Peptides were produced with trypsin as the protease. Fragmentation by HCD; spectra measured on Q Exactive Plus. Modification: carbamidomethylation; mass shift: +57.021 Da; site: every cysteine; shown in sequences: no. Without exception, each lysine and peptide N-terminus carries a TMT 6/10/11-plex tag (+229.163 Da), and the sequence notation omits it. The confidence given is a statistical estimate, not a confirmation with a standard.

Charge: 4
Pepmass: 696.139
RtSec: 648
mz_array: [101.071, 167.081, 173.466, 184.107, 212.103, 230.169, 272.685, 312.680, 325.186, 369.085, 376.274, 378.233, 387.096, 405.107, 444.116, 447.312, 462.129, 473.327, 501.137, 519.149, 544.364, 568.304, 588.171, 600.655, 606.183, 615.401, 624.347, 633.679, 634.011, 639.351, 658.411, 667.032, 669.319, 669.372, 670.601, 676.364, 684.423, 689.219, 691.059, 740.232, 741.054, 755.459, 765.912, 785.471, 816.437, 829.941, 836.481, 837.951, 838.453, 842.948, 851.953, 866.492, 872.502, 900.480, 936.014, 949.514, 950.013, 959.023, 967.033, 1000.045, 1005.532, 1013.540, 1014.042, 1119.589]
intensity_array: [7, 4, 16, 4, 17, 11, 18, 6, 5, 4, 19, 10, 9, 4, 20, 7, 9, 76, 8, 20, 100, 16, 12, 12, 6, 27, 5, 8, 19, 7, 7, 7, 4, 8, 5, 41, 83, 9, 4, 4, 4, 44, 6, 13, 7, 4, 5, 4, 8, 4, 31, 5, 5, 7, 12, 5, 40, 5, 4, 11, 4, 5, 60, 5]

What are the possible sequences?
RPSDEEKTETAPVQPNPAK
Reliability: 99%

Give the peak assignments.
376.274 (y1+) | 447.312 (y2+) | 544.364 (y3+) | 272.685 (y3++) | 658.411 (y4+) | 755.459 (y5+) | 378.233 (y5++) | 765.912 (b9++) | 816.437 (b10++) | 851.953 (b11++) | 568.304 (b11+++) | 900.480 (b12++) | 600.655 (b12+++) | 950.013 (b13++) | 633.679 (b13+++) | 1014.042 (b14++) | 676.364 (b14+++) | 1119.589 (b16++) | 866.492 (y6-NH3+) | 842.948 (b11-H2O++) | 1005.532 (b14-NH3++) | 184.107 (int. PN-CO) | 212.103 (int. PN) | 325.186 (int. PVQ) | 101.071 (Q immonium) | 230.169 (intact tag)

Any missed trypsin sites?
1 missed, following K7.

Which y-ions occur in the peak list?
y1, y2, y3, y4 and y5.

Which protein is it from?
WHIM1 domain-containing protein (CTHT_0023080, G0S4P7, Chaetomium thermophilum), residues 529 to 547.

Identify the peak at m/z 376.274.
mz=376.274; ion=y1+; description=the last residue (K), charge 1+